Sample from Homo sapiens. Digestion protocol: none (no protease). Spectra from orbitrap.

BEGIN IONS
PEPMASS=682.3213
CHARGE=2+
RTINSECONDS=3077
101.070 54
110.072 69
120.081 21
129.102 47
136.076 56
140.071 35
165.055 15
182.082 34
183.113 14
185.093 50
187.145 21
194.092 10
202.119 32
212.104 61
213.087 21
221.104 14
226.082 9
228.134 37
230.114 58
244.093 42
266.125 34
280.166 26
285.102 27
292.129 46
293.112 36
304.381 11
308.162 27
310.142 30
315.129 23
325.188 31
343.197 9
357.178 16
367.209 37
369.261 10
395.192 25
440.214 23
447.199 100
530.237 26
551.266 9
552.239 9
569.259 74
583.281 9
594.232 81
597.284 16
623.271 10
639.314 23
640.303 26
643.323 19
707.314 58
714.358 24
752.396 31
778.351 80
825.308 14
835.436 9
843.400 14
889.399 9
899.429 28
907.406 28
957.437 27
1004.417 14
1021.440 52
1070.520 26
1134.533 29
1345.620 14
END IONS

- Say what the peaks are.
  - 182.082: y1 +Y
- 310.142: y2 +Q
- 447.199: y3 +H
- 594.232: y4 +M[Oxidation]
- 707.314: y5 +I
- 778.351: y6 +A
- 907.406: y7 +E
- 1021.440: y8 +N
- 1134.533: y9 +L
- 230.114: b2 +QT
- 343.197: b3 +L
- 292.129: y2-H2O
- 293.112: y2-NH3
- 530.237: y4-CH4SO
- 643.323: y5-CH4SO
- 714.358: y6-CH4SO
- 843.400: y7-CH4SO
- 889.399: y7-H2O
- 1004.417: y8-NH3
- 212.104: b2-H2O
- 213.087: b2-NH3
- 325.188: b3-H2O
- 440.214: b4-NH3
- 569.259: b5-NH3
- 639.314: b6-H2O
- 640.303: b6-NH3
- 752.396: b7-H2O
- 899.429: b8-H2O
- 101.070: a1
- 202.119: a2
- 226.082: internal NE-H2O
- 228.134: internal LN
- 244.093: internal NE
- 266.125: internal HQ
- 285.102: internal M[Oxidation]H
- 315.129: internal NEA
- 357.178: internal LNE
- 110.072: imm. H
- 136.076: imm. Y

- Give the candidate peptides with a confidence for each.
  * QTLNEAIM[Oxidation]HQY | confident

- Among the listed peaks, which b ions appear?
  b2 and b3.

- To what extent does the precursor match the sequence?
  A theoretical m/z of 682.3192 puts the error at +3.1 ppm.